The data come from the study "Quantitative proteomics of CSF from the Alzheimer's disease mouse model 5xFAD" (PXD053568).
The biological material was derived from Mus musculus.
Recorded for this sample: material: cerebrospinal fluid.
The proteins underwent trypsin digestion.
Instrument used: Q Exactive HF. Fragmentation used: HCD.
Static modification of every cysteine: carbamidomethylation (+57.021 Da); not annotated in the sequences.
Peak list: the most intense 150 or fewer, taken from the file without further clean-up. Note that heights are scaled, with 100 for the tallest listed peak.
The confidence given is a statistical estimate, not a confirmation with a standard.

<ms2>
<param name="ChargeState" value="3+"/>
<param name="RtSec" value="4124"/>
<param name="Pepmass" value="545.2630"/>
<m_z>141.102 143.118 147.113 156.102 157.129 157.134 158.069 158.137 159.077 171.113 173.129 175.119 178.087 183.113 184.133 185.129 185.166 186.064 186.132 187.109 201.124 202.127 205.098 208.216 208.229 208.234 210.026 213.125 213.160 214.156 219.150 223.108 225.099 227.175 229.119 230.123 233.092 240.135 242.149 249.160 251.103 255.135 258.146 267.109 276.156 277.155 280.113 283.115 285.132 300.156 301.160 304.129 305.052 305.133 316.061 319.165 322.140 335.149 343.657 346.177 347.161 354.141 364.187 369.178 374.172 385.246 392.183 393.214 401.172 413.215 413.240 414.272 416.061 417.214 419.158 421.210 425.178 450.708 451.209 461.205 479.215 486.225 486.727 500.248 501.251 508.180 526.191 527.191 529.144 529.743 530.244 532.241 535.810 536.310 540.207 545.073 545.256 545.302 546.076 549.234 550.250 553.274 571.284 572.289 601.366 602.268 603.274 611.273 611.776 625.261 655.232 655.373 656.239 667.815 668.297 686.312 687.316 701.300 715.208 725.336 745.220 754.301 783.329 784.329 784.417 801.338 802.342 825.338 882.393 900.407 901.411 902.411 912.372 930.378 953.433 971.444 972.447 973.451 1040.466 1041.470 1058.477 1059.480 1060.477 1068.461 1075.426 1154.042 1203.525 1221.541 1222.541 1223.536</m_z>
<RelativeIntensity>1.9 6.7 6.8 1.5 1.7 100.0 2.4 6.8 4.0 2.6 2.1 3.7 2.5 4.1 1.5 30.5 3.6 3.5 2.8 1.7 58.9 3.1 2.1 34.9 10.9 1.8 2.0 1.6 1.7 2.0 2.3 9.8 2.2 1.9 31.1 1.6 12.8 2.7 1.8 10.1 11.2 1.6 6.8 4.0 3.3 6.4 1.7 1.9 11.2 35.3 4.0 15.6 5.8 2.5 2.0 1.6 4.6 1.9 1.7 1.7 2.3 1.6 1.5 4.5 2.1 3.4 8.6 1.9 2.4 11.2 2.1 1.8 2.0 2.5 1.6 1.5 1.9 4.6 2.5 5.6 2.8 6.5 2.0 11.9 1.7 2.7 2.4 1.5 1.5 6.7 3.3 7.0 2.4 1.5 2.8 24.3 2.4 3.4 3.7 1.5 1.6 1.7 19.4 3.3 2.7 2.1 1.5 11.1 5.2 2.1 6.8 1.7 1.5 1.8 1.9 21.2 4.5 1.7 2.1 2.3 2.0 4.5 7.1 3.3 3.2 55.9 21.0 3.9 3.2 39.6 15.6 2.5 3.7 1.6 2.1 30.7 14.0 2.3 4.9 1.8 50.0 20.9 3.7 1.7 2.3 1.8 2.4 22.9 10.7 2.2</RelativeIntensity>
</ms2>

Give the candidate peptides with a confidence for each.
- ALDIYSAVDDASHEK (firm, 99%)

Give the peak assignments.
147.113,y1
276.156,y2
413.215,y3
500.248,y4
571.284,y5
686.312,y6
343.657,y6^2
801.338,y7
401.172,y7^2
900.407,y8
450.708,y8^2
971.444,y9
486.225,y9^2
1058.477,y10
529.743,y10^2
611.273,y11^2
667.815,y12^2
725.336,y13^2
185.129,b2
300.156,b3
413.240,b4
258.146,y2-H2O
553.274,y5-H2O
668.297,y6-H2O
335.149,y6-NH3^2
783.329,y7-H2O
882.393,y8-H2O
953.433,y9-H2O
1040.466,y10-H2O
1203.525,y11-H2O
602.268,y11-H2O^2
157.134,a2
385.246,a4
143.118,internal-AV-CO
159.077,internal-SA
171.113,internal-AV
201.124,internal-LD-CO
223.108,internal-YS-CO
225.099,internal-SH
229.119,internal-LD
233.092,internal-YS-H2O
249.160,internal-IY-CO
251.103,internal-YS
267.109,internal-HE
277.155,internal-IY
304.129,internal-YSA-H2O
322.140,internal-YSA
346.177,internal-IYS-H2O
354.141,internal-SHE
364.187,internal-IYS
392.183,internal-DIY
421.210,internal-YSAV
425.178,internal-ASHE
479.215,internal-DIYS
158.137,a2 M+1
186.132,b2 M+1
202.127,internal-LD-CO M+1
230.123,internal-LD M+1
301.160,b3 M+1
305.133,internal-YSA-H2O M+1
451.209,y8^2 M+1
486.727,y9^2 M+1
501.251,y4 M+1
530.244,y10^2 M+1
572.289,y5 M+1
611.776,y11^2 M+1
687.316,y6 M+1
784.329,y7-H2O M+1
802.342,y7 M+1
901.411,y8 M+1
902.411,y8 M+2
972.447,y9 M+1
973.451,y9 M+2
1041.470,y10-H2O M+1
1059.480,y10 M+1
1060.477,y10 M+2

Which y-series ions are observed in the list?
y1, y2, y3, y4, y5, y6, y7, y8, y9, y10, y11, y12 and y13.

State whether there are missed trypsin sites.
No, none.